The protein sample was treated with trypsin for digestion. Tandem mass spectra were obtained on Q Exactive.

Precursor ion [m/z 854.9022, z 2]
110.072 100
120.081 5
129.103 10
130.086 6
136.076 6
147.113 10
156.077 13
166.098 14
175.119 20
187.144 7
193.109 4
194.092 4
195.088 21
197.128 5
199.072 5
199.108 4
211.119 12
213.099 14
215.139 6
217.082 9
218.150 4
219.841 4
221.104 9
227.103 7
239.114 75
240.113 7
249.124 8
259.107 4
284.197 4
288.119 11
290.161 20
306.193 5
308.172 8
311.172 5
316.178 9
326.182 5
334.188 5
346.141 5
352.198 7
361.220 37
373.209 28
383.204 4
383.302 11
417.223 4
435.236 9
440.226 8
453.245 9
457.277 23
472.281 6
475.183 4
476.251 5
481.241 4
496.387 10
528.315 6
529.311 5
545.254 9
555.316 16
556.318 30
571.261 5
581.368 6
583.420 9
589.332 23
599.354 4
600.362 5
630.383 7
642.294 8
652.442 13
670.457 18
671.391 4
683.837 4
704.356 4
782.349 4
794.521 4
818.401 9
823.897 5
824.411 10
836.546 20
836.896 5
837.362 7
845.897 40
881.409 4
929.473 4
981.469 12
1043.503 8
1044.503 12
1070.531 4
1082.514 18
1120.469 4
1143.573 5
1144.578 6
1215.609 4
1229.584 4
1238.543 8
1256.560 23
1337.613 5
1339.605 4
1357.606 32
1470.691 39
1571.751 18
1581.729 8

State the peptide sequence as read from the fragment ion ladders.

Charge 2+ and m/z 854.9022 put the neutral mass of the precursor at 1707.790 Da.

The y series goes from the C-terminus, and its starting value is water plus a proton (19.018):
y1 175.119: +156.101 = R
y3 361.220: +186.101 = perhaps S + V (order unknown)
y4 476.251: +115.031 = D
y5 589.332: +113.081 = L/I
y6 704.356: +115.024 = D
y7 818.401: +114.045 = N
y8 981.469: +163.068 = Y
y9 1082.514: +101.045 = T
y10 1256.560: +174.046 = C(+71.04)
y11 1357.606: +101.046 = T
y12 1470.691: +113.085 = L/I
y13 1571.751: +101.060 = T
The whole peptide (MH+) lies 137.05 above the last y ion, matching H

Series: b; read from: N-terminus; start: a proton (1.007):
b2 239.114: +238.107 = perhaps H + T (order unknown)
b3 352.198: +113.084 = L/I
b4 453.245: +101.047 = T
b ion 1120.469: +667.224 = an unresolved gap

Reading, N- to C-terminus: HTLTC(pam)TYNDLD<186.101>R (unresolved stretches are given as masses). Each L may be isoleucine.

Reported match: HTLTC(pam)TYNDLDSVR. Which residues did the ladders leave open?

SV weighs 186.100, for the gap of 186.101.
Whole peptide: calculated 1707.789 Da, measured 1707.790.

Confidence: confident
Fragment annotation: 110.07 [imm. H]; 136.08 [imm. Y]; 175.12 [y1]; 187.14 [int(TL-CO)]; 197.13 [int(TL-H2O)]; 211.12 [a2]; 215.14 [int(TL)]; 221.10 [b2-H2O]; 239.11 [b2]; 334.19 [b3-H2O]; 352.20 [b3]; 361.22 [y3]; 435.24 [b4-H2O]; 453.25 [b4]; 476.25 [y4]; 589.33 [y5]; 704.36 [y6]; 818.40 [y7]; 845.90 [p-H2O(2+)]; 981.47 [y8]; 1082.51 [y9]; 1120.47 [b9]; 1238.54 [y10-H2O]; 1256.56 [y10]; 1339.61 [y11-H2O]; 1357.61 [y11]; 1470.69 [y12]; 1571.75 [y13]
Likely also present: EFSEAVDEEAAAPAAAK, 2+, precursor 853.40. Ions: 147.11 [y1]; 218.15 [y2]; 457.28 [y5]; 528.32 [y6]; 599.35 [y7]; 1043.50 [y11]